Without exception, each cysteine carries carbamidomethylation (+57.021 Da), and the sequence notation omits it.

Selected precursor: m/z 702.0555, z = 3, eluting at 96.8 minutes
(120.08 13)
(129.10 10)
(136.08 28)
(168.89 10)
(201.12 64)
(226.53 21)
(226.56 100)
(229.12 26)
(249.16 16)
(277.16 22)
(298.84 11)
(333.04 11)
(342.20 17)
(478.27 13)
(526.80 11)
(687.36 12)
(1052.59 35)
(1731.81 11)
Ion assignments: a2 = 201.12, y9 = 1052.59, Y immonium = 136.08, b2 = 229.12, b3 = 342.20, y8^2 = 478.27, y12^2 = 687.36, y9^2 = 526.80, y1-18 = 129.10
Likeliest peptide: DIIYLLGTYPHVVQMTLK
Estimated confidence: 90%
Modified residues: none | Bonds covered: 5 of 17 | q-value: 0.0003 | Neutral mass: 2103.145 Da

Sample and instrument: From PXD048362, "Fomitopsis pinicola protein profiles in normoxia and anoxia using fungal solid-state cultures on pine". Sample: Fomitopsis pinicola. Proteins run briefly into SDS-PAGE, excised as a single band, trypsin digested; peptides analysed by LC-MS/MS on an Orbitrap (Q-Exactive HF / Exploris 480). The protein sample was treated with trypsin for digestion. What were the spectra measured on? Orbitrap Exploris 480.